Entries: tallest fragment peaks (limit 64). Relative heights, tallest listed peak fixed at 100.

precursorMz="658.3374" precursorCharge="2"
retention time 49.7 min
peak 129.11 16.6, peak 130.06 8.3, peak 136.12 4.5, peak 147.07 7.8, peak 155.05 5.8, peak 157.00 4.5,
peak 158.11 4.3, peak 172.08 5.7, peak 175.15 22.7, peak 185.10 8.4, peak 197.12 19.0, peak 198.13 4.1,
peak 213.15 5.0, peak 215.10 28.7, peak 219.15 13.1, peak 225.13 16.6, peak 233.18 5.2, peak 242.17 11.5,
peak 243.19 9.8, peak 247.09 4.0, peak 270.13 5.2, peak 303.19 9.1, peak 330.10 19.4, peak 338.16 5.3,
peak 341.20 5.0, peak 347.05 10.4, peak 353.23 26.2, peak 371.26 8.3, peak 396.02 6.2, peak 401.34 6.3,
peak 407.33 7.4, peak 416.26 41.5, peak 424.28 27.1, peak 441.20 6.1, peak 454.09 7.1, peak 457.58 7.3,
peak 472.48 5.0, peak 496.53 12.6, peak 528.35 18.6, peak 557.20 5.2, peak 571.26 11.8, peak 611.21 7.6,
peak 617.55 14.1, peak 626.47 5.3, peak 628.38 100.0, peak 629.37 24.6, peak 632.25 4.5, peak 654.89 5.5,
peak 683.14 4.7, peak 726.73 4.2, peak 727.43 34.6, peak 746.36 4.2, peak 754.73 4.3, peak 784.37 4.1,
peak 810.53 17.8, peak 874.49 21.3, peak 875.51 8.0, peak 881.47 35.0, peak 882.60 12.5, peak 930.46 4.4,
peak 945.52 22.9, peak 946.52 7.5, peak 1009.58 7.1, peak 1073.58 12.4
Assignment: ELQAM(ox)VPDLQR [firm, 99%]
PTMs: oxidation on M5
Formula: C55H94N16O19S
Error: +0.0 ppm
Cleavages seen: 8 of 10
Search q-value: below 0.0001
From protein: Diacylglycerol acyltransferase/mycolyltransferase Ag85B (fbpB, A0QU51)
Location: 312-322
Neutral mass: 1314.660 Da
Order not fixed by the main ion series: E1-L2, P7-D8
Fragment annotation: 628.38 (y5), 416.26 (y3), 727.43 (y6), 215.10 (a2), 424.28 (b4-H2O), 353.23 (b3-H2O), 629.37 (y5 iso1), 945.52 (y8), 175.15 (y1), 874.49 (y7), 528.35 (y9-H2O^2), 225.13 (b2-H2O), 1073.58 (y9), 571.26 (b5-H2O), 243.19 (b2), 303.19 (y2), 371.26 (b3), 875.51 (y7 iso1), 946.52 (y8 iso1)

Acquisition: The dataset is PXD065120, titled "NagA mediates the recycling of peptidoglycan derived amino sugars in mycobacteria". The sample was taken from Mycolicibacterium smegmatis. Sample conditions: material: whole cells; medium: Middlebrook 7H9; time: mid-exponential phase (OD600 0.8); genotype: wild type. Proteolytic enzyme: trypsin. The instrument in this experiment was Orbitrap Fusion. Fragments were measured at unit resolution, so match them within 0.5 m/z.